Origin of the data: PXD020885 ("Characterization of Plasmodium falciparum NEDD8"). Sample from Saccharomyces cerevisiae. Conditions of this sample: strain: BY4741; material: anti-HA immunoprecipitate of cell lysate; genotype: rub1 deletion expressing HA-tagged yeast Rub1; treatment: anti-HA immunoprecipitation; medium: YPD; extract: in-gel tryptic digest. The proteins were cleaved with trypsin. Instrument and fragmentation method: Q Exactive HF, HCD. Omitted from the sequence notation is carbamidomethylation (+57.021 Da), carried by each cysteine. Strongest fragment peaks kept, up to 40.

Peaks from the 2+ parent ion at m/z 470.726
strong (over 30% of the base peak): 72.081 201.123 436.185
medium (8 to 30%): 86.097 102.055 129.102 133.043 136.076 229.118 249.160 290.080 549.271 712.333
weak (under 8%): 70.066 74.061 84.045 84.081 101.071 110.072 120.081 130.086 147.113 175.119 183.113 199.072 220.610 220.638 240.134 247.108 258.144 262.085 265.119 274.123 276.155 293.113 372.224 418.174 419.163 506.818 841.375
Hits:
#1 VEYICEK (99%)
Share of listed intensity explained: 86%; Backbone bonds with an ion: 6 of 6; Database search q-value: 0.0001; Observed mass: 939.437 Da; Stretches of unproven order: none
Marked peaks: y1 at 147.113 | y2 at 276.155 | y3 at 436.185 | y4 at 549.271 | y5 at 712.333 | y6 at 841.375 | b2 at 229.118 | y1-18 at 129.102 | y1-17 at 130.086 | y2-18 at 258.144 | y3-18 at 418.174 | y3-17 at 419.163 | a2 at 201.123 | internal CE-28 at 262.085 | internal EY-28 at 265.119 | internal IC at 274.123 | internal CE at 290.080 | internal EY at 293.113 | imm V at 72.081 | imm E-18 at 84.045 | imm K-17 at 84.081 | imm L/I at 86.097 | imm E at 102.055 | imm C(cam) at 133.043 | imm Y at 136.076